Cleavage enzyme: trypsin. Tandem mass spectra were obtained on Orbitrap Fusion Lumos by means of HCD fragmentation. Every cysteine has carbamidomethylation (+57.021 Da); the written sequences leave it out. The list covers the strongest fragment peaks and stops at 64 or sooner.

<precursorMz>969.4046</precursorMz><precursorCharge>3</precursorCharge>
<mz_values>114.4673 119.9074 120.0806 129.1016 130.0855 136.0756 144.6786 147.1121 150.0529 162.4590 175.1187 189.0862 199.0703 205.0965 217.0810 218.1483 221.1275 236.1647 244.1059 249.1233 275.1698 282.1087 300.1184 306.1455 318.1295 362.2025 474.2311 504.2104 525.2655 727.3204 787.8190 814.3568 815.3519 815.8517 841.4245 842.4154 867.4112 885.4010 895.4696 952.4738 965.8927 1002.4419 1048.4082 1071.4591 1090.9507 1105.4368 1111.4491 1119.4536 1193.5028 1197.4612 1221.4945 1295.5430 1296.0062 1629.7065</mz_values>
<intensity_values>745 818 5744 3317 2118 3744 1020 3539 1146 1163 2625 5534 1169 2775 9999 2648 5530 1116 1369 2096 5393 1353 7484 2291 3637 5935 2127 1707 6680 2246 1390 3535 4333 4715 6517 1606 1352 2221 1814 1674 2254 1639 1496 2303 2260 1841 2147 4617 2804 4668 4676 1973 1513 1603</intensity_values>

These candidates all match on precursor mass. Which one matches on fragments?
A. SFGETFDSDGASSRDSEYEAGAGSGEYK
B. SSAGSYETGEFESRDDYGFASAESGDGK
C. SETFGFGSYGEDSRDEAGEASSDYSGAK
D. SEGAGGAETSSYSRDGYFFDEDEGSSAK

Selected: C, SETFGFGSYGEDSRDEAGEASSDYSGAK.

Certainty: high, 99%
Assignments: 217.0810 [b2]; 300.1184 [b3-H2O]; 525.2655 [y5]; 362.2025 [y4]; 120.0806 [imm F]; 189.0862 [a2]; 221.1275 [int TF-CO]; 275.1698 [y3]; 815.8517 [y16^2+ iso1]; 1221.4945 [y24^2+]; 1119.4536 [y22^2+]; 815.3519 [y16^2+]; 136.0756 [imm Y]; 318.1295 [b3]; 147.1121 [y1]; 814.3568 [y8]; 129.1016 [y1-H2O]; 205.0965 [int FG]; 218.1483 [y2]; 1071.4591 [y11]; 306.1455 [int TFG]; 1090.9507 [y21^2+]; 965.8927 [y19^2+]; 727.3204 [y7]; 885.4010 [y9]; 130.0855 [y1-NH3]; 249.1233 [int TF]; 504.2104 [b5-H2O]; 1629.7065 [y16]; 199.0703 [b2-H2O]